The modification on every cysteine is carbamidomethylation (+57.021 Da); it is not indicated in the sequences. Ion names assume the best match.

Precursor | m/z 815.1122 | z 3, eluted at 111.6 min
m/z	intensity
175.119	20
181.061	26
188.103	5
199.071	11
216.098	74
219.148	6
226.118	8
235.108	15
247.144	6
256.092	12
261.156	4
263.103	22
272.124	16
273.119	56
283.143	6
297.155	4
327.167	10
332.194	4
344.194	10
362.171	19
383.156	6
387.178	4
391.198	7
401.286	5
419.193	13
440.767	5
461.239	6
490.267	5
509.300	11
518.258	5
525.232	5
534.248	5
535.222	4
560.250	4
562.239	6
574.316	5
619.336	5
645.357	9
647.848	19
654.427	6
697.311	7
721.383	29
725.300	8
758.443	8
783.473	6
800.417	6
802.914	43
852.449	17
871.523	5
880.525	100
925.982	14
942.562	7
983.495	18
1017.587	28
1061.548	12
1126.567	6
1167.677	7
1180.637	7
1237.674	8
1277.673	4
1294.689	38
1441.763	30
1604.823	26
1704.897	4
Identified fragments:
332.19 → y3
461.24 → y4
574.32 → y5
645.36 → y6
758.44 → y7
871.52 → y8
942.56 → y9
1167.68 → y11
1237.67 → y12-NH3
619.34 → y12-NH3++
Leading candidate: IKNATVVSFDNSPQALLALEQGK
Match confidence: strong, 90%
Elemental formula: C108H179N29O35
Precursor error: +1.2 ppm
Explained intensity: 7%
Backbone bonds with an ion: 8 of 22
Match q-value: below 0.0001
Order not fixed by the main ion series: I1-S12, P13-Q14, Q21-K23

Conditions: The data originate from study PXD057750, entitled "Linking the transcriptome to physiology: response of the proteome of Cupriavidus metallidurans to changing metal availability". The biological source of the sample is Cupriavidus metallidurans CH34. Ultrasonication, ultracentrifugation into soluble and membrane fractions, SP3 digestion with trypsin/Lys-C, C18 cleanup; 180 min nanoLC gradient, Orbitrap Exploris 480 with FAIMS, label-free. The peptides come from proteins digested with trypsin. Setup: Orbitrap Exploris 480, HCD.